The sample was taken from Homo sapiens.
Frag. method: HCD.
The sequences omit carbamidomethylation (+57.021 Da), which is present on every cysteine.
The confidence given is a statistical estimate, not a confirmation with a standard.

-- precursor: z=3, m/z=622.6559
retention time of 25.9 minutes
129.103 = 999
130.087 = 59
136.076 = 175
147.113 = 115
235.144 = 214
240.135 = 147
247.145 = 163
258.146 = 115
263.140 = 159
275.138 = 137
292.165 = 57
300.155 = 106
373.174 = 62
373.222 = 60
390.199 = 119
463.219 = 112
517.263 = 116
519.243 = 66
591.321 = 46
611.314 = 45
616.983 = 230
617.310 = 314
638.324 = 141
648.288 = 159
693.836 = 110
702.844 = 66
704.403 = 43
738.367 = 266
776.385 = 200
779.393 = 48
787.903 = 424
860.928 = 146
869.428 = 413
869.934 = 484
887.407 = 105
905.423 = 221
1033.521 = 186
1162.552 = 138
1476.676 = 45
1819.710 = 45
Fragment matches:
147.113	y1+ +K
390.199	y3+ +NE
519.243	y4+ +E
648.288	y5+ +E
776.385	y6+ +K
905.423	y7+ +E
1033.521	y8+ +K
517.263	y8++
1162.552	y9+ +E
638.324	y10++ +I
702.844	y11++ +E
738.367	y12++ +A
787.903	y13++ +V
869.428	y14++ +Y
292.165	b2+ +KY
591.321	b5+ +VAE
704.403	b6+ +I
129.103	y1-H2O+
130.087	y1-NH3+
258.146	y2-H2O+
373.174	y3-NH3+
887.407	y7-H2O+
693.836	y11-H2O++
779.393	y13-NH3++
860.928	y14-NH3++
275.138	b2-NH3+
373.222	b3-H2O+
616.983	precursor-NH3+++
235.144	int YV-CO
263.140	int YV
300.155	int VAE
463.219	int YVAE
136.076	imm. Y
869.934	y14++ isotope
Top hit: KYVAEIEKEKEENEK - confident
Calculated mass: 1864.9418 Da
From protein: Proteasome subunit alpha type-7 (PSMA7, O14818)
Location: 227-241
Species: Homo sapiens
Stretches of unproven order: N13-E14